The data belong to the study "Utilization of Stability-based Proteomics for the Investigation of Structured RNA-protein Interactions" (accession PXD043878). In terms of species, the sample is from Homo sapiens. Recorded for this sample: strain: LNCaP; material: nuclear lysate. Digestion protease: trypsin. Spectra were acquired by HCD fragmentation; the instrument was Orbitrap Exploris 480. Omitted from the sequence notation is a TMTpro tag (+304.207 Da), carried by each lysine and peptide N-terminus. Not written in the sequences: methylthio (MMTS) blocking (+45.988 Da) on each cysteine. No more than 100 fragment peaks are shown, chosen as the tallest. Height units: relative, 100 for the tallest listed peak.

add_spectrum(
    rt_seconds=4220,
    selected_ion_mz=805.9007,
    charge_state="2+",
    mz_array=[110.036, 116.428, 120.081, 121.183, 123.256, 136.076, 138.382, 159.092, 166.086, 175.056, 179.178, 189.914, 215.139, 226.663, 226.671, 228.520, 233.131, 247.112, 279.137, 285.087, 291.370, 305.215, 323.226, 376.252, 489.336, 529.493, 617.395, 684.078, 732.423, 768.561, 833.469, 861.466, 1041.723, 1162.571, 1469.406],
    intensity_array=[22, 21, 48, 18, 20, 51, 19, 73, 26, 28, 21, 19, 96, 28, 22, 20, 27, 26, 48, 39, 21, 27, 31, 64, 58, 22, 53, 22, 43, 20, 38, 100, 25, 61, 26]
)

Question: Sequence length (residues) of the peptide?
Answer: It has 11 residues.

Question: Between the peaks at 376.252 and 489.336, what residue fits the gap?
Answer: The gap is 113.084, which matches leucine or isoleucine (L/I), residue mass 113.084.

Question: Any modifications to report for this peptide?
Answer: Yes, modified as follows: oxidation on M10.

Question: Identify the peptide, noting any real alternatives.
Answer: ALQDEWDAVM[+15.9949]L [0.99]

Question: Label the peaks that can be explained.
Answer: imm(W) at 159.092; y2-CH4SO at 215.139; y2 at 279.137; whole tag at 305.215; b1 at 376.252; b2 at 489.336; b3 at 617.395; b4 at 732.423; a5 at 833.469; b5 at 861.466; b7 at 1162.571